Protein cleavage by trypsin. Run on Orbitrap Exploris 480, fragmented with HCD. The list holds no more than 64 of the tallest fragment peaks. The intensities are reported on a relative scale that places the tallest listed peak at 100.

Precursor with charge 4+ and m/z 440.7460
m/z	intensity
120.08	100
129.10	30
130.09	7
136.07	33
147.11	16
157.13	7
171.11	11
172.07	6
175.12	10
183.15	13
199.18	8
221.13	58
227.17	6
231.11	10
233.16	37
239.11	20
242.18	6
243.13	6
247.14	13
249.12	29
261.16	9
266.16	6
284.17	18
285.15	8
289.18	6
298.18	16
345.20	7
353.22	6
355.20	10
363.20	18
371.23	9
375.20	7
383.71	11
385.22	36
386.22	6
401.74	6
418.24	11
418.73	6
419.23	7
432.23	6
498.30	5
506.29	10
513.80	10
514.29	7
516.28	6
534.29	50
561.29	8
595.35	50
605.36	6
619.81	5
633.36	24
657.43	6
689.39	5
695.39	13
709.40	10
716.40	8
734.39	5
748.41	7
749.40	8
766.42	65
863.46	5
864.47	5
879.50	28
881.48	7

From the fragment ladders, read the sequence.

Precursor m/z 440.7460, charge 4+, neutral mass 1758.955 Da.

Here is the y series, read from the C-terminus and starting from water plus a proton (19.018):
y1 147.11: +128.09 = K
y2 284.17: +137.06 = H
y3 385.22: +101.05 = T
y4 498.30: +113.08 = L/I
y5 595.35: +97.05 = P
y6 709.40: +114.05 = N
y7 766.42: +57.02 = G
y8 879.50: +113.08 = L/I
Step from the last y ion to MH+: 880.46 = a gap (residues unknown)

From a start of one proton (1.007), the b ions read from the N-terminal end:
b2 242.18: +241.17 = possibly K + L/I (order not shown)
b3 371.23: +129.05 = E
b4 534.29: +163.06 = Y
b5 633.36: +99.07 = V
b7 881.48: +248.12 = possibly F + T (order not shown)

Together the steps give [241.17]EYV[248.12]LGNPLTHK, with each open stretch written as its mass. L is written for L/I.

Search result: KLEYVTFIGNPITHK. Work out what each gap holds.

- KL: calculated 241.179, observed 241.17
- TF: calculated 248.116, observed 248.12
The peptide's calculated mass is 1758.967 Da.

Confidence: highly likely, 90%
Ions assigned: F immonium 120.08, y1-H2O 129.10, y1-NH3 130.09, Y immonium 136.07, y1 147.11, IG internal 171.11, GN internal 172.07, TF-CO internal 221.13, TF-H2O internal 231.11, FI-CO internal 233.16, TH internal 239.11, b2 242.18, LE internal 243.13, TF internal 249.12, FI internal 261.16, y2-H2O 266.16, y2 284.17, IGN internal 285.15, y5-H2O^2 289.18, y5^2 298.18, b3-H2O 353.22, y6^2 355.20, b3 371.23, y7-NH3^2 375.20, y7^2 383.71, y3 385.22, y4 498.30, a4 506.29, b4-H2O 516.28, b4 534.29, y5 595.35, a5 605.36, b5 633.36, y12^2 695.39, y6 709.40, b6-H2O 716.40, y7-H2O 748.41, y7-NH3 749.40, y7 766.42, b7-H2O 863.46, y8 879.50, b7 881.48